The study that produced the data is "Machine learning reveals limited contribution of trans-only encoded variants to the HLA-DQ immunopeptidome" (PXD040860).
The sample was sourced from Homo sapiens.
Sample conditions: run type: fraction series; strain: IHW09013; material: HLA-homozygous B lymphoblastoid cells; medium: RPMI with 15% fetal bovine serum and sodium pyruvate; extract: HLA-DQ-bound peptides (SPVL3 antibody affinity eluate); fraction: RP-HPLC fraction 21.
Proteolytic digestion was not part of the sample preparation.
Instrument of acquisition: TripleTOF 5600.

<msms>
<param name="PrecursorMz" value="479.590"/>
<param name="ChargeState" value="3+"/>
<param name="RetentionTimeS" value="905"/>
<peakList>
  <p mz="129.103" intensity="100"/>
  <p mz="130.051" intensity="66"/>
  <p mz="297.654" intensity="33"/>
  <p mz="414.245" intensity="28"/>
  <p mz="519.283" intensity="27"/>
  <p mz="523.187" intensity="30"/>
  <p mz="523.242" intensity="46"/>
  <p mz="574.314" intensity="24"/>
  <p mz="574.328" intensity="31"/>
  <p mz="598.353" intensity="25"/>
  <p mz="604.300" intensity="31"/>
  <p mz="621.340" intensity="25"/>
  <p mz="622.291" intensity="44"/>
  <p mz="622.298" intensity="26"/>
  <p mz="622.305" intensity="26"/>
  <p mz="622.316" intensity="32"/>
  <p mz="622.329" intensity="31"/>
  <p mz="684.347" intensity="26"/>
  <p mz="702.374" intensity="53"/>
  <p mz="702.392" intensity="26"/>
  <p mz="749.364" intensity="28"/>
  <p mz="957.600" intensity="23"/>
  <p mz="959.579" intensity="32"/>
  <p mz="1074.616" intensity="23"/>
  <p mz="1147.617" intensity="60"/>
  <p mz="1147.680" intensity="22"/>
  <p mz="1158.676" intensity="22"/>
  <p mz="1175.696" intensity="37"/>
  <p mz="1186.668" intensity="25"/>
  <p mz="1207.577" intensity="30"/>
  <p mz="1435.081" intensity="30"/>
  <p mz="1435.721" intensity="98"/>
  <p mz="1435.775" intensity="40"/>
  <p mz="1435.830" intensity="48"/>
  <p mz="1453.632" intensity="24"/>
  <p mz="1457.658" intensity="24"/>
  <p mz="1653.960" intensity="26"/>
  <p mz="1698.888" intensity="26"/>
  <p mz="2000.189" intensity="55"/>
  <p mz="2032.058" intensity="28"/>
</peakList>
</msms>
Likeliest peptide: FCKGSVIQKALGGE - very likely
Mods: none; Calculated mass: 1435.7493 Da; Intensity explained: 26%; Cleavages seen: 6 of 13; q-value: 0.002; Source protein: Alpha-2-HS-glycoprotein (AHSG, P12763); Position in protein: 229-242; Precursor neutral mass: 1435.748 Da; Residues whose order the peaks leave open: F1-C2, K3-S5, K9-L11, G12-E14
What each peak is: {"130.051": "y1-H2O", "523.242": "b5", "574.314": "y6", "604.300": "b6-H2O", "622.305": "b6", "684.347": "y7-H2O", "702.374": "y7", "1147.680": "a11", "1158.676": "b11-NH3", "1175.696": "b11", "1186.668": "y12"}